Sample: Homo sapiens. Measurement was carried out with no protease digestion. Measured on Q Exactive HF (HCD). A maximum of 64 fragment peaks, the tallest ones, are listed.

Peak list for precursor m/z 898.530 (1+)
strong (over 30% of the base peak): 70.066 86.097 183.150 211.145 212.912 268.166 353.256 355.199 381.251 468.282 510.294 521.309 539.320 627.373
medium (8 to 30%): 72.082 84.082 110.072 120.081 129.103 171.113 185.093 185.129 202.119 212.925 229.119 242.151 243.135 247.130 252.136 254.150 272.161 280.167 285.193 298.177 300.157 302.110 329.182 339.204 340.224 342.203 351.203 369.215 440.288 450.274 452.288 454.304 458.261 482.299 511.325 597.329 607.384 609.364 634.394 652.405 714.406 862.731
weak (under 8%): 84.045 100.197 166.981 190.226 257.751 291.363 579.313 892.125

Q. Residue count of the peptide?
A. 9 amino acid residues.

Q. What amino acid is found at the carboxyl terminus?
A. The residue is valine (V).

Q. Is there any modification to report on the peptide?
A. No modifications to list.

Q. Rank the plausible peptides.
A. ALSPLGIEV, probability 99%

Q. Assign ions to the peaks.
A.
y2+	247.130
y6+	627.373
y7+	714.406
b2+	185.129
b3+	272.161
b4+	369.215
b5+	482.299
b6+	539.320
b7+	652.405
y2-H2O+	229.119
y3-H2O+	342.203
y6-H2O+	609.364
b4-H2O+	351.203
b6-H2O+	521.309
b7-H2O+	634.394
a5+	454.304
a6+	511.325
PLG internal	268.166
LSP-H2O internal	280.167
LSP internal	298.177
GIE internal	300.157
SPLG internal	355.199
PLGI internal	381.251
PLGIE internal	510.294
immonium P	70.066
immonium V	72.082
immonium E-H2O	84.045
immonium L/I	86.097